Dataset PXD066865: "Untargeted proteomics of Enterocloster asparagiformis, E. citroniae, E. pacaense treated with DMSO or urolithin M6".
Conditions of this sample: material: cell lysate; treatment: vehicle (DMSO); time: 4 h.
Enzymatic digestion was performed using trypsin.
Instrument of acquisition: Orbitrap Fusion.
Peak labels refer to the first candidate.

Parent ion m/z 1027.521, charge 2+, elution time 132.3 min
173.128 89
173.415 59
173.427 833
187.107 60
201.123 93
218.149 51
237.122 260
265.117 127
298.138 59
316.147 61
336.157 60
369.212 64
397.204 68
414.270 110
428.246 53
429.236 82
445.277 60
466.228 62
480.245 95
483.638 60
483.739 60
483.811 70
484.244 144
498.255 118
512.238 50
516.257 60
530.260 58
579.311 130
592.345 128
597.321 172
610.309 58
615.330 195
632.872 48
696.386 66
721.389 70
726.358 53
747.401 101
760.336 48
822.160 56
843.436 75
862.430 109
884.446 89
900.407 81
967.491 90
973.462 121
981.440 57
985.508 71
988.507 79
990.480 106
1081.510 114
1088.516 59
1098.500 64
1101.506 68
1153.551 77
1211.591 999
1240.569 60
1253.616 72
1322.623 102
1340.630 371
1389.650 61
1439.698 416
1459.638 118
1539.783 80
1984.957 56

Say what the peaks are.
445.277 [y4]; 592.345 [y5 +F]; 721.389 [y6 +E]; 884.446 [y7 +Y]; 985.508 [y8 +T]; 1211.591 [y10 +PE]; 1340.630 [y11 +E]; 1439.698 [y12 +V]; 201.123 [b2 +SL]; 429.236 [b4 +LD]; 516.257 [b5 +S]; 615.330 [b6 +V]; 843.436 [b8 +VE]; 428.246 [y4-NH3]; 967.491 [y8-H2O]; 1322.623 [y11-H2O]; 498.255 [b5-H2O]; 597.321 [b6-H2O]; 696.386 [b7-H2O]; 173.128 [a2]; 187.107 [SV internal]; 237.122 [TY-CO internal]; 265.117 [TY internal]; 298.138 [LDS-H2O internal]; 316.147 [LDS internal]

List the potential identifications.
* SLLDSVVEPETYEFQGIK 98%

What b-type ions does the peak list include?
b2, b4, b5, b6 and b8.